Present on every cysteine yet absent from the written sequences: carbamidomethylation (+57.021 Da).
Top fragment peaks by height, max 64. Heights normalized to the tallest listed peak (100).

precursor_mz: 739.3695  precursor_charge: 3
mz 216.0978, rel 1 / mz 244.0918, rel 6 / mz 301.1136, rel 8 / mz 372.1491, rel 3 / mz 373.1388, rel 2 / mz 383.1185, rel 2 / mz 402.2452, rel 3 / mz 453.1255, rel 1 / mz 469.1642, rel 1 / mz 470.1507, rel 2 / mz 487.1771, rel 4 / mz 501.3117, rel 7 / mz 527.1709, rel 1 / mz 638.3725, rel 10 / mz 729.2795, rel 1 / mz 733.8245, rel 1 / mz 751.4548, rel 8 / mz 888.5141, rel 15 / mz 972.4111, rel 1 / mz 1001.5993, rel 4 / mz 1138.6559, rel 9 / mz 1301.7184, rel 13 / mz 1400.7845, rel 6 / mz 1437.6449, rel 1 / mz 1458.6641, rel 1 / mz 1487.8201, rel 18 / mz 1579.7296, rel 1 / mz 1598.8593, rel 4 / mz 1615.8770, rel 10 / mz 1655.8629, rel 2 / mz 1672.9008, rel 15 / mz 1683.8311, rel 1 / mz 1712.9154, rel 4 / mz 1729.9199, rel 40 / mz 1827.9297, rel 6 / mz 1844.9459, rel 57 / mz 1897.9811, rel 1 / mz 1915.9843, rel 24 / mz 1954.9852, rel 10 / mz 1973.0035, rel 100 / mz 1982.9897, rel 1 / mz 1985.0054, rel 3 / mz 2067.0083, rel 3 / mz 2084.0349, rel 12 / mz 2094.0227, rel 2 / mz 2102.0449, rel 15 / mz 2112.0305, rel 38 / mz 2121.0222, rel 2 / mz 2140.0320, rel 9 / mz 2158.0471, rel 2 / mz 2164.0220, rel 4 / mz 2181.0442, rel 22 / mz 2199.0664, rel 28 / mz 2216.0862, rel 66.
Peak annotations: 402.25 -> y4; 501.31 -> y5; 638.37 -> y6; 751.45 -> y7; 888.51 -> y8; 1001.60 -> y9; 1138.66 -> y10; 1301.72 -> y11; 1400.78 -> y12; 1487.82 -> y13; 1615.88 -> y14; 1672.90 -> y15; 1729.92 -> y16; 1844.95 -> y17; 1915.98 -> y18; 1973.00 -> y19; 2102.04 -> y20; 244.09 -> b2; 301.11 -> b3; 372.15 -> b4; 487.18 -> b5; 729.28 -> b8; 1598.86 -> y14-NH3; 1655.86 -> y15-NH3; 1827.93 -> y17-NH3; 1897.98 -> y18-H2O; 1954.99 -> y19-H2O; 2084.03 -> y20-H2O; 469.16 -> b5-H2O; 470.15 -> b5-NH3; 527.17 -> b6-NH3; 216.10 -> a2; 2216.09 -> precursor
ID: NEGADGGQSVYHIHLHVLGGR (confidence 99%)
PTMs: none | Elemental formula: C95H146N32O30 | Precursor error: -0.7 ppm | Intensity explained: 79% | Backbone bonds with an ion: 17 of 20 | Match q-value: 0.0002 | Source protein: Adenosine 5'-monophosphoramidase HINT1 (Hint1, P70349) | Residues: 99-119 | Species: Mus musculus | Neutral mass: 2215.087 Da | Cleavage: one end was not made by the enzyme

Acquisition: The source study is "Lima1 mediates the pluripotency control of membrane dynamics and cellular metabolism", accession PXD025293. Source organism: Mus musculus. Experimental condition: treatment: proximity-dependent biotinylation of Lima1 interactors; extract: anti-biotin antibody enrichment of biotinylated peptides. For digestion, trypsin was used. Acquisition instrument: timsTOF Pro. Fragments with a clear isotope pattern were recalculated as singly charged ions.